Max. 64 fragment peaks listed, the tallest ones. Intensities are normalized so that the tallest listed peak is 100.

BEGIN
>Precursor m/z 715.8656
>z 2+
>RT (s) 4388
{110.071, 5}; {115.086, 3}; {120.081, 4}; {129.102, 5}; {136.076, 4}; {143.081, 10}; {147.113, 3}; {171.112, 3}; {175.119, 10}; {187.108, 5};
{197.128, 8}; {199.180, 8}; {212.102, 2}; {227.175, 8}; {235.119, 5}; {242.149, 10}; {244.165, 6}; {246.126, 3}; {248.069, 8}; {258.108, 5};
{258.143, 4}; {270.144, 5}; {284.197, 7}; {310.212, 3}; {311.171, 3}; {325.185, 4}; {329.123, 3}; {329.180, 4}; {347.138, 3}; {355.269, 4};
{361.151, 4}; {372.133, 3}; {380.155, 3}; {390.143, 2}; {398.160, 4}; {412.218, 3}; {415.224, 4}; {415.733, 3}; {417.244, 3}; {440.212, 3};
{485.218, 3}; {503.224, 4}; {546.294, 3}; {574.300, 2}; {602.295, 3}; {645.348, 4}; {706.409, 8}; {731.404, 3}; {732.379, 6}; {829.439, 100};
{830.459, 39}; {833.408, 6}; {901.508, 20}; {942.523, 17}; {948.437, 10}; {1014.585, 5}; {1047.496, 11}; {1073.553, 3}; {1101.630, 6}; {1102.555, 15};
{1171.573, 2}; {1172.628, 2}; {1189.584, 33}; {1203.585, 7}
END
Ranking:
#1 AAVSC[+57.0215]LPSVELER (confidence 90%)
Modifications: carbamidomethylation on C5
Precursor mass error: -4.8 ppm
Bonds covered: 7 of 12
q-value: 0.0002
Fragment annotation: 115.086: a2+, 143.081: b2+, 171.112: int. AV, 175.119: y1+, 187.108: int. VS, 242.149: b3+, 248.069: int. SC[+57.0215], 258.143: int. AVS, 311.171: b4-H2O+, 329.180: b4+, 347.138: int. VSC[+57.0215], 361.151: int. SC[+57.0215]L, 415.224: y7++, 417.244: y3+, 574.300: a6+, 602.295: b6+, 829.439: y7+, 942.523: y8+, 1102.555: y9+, 1171.573: y10-H2O+, 1189.584: y10+
Probably mixed in: EGAASIAPSLTLSGR, charge 2, m/z 715.38; its peaks: 258.108: b3+, 901.508: y9+, 1014.585: y10+, 1101.630: y11+

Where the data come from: Origin (species): Marchantia polymorpha. Experimental condition: run type: fraction series; material: thallus with rhizoids; pooled conditions: Tak-1, Tak-2, Mpfer-1, Mpmri-1; extract: strong cation exchange fractionation; fraction: SCX fraction 5. Peptides were generated by digestion with trypsin. Instrument: Q Exactive Plus, HCD.